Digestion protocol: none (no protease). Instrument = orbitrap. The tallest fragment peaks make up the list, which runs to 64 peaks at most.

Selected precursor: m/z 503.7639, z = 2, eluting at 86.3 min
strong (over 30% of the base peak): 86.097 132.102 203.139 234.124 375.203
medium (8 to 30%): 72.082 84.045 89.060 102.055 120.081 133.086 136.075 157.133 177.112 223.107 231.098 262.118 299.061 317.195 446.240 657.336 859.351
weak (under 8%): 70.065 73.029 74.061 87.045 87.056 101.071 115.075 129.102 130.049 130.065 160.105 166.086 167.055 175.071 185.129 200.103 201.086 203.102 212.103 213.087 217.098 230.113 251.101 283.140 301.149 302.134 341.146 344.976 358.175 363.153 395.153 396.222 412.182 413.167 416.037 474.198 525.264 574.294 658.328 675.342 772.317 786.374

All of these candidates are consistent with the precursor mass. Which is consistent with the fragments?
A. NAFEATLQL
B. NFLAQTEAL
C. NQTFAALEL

Selected: B, NFLAQTEAL.

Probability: 0.99
What each peak is: 74.061 [immonium T]; 84.045 [immonium E-H2O]; 86.097 [immonium L/I]; 87.056 [a1]; 101.071 [immonium Q]; 102.055 [immonium E]; 120.081 [immonium F]; 132.102 [y1]; 185.129 [y2-H2O]; 200.103 [AQ internal]; 201.086 [EA internal]; 203.102 [TE-CO internal]; 203.139 [y2]; 212.103 [QT-H2O internal]; 213.087 [TE-H2O internal]; 230.113 [QT internal]; 231.098 [TE internal]; 234.124 [a2]; 262.118 [b2]; 283.140 [AQT-H2O internal]; 301.149 [AQT internal]; 302.134 [TEA internal]; 358.175 [b3-NH3]; 375.203 [b3]; 446.240 [b4]; 574.294 [b5]; 657.336 [b6-H2O]; 675.342 [b6]; 786.374 [b7-H2O]